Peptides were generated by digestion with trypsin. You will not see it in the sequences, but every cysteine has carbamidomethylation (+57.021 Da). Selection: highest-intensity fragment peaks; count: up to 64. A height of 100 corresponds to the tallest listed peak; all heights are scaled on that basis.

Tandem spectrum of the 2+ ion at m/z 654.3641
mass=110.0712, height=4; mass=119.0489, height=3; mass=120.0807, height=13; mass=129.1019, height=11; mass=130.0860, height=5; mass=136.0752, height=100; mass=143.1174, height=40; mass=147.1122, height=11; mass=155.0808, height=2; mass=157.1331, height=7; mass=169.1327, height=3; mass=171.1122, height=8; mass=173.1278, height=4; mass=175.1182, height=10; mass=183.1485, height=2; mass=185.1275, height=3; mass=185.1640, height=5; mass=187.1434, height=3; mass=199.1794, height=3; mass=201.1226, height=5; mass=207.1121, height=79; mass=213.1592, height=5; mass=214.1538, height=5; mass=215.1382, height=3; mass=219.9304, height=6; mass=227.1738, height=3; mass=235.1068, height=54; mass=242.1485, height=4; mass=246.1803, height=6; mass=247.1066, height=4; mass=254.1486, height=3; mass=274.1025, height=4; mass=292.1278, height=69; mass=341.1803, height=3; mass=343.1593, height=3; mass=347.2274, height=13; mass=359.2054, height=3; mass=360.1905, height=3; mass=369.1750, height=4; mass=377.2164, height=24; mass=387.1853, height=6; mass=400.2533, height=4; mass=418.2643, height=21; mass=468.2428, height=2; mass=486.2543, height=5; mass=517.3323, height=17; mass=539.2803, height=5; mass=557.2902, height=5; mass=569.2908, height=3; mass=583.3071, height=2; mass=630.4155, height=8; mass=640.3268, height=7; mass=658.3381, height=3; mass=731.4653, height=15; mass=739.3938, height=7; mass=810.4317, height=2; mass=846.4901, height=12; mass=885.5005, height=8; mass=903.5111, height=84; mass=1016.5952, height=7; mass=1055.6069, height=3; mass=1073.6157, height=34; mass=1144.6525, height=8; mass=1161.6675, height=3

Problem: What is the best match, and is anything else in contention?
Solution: YAGIGDTIVATVK
Est. probability: 0.99

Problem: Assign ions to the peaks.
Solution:
y1-H2O 129.1019
y1-NH3 130.0860
Imm-Y 136.0752
int. GI-CO 143.1174
y1 147.1122
int. GI 171.1122
int. TV-CO 173.1278
int. IV-CO 185.1640
int. TI-CO 187.1434
int. TV 201.1226
a2 207.1121
int. IV 213.1592
int. TI 215.1382
b2 235.1068
int. AGI 242.1485
y2 246.1803
int. GDT 274.1025
b3 292.1278
int. GIGD 343.1593
y3 347.2274
int. IGDT 387.1853
y4-H2O 400.2533
y4 418.2643
y5 517.3323
y6 630.4155
y7 731.4653
y8 846.4901
y9-H2O 885.5005
y9 903.5111
y10 1016.5952
y11-H2O 1055.6069
y11 1073.6157
y12 1144.6525

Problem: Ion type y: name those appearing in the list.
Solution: y1, y2, y3, y4, y5, y6, y7, y8, y9, y10, y11 and y12.

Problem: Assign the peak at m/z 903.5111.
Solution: The ion y9 accounts for m/z 903.5111: the last 9 residues (GDTIVATVK), charge 1+.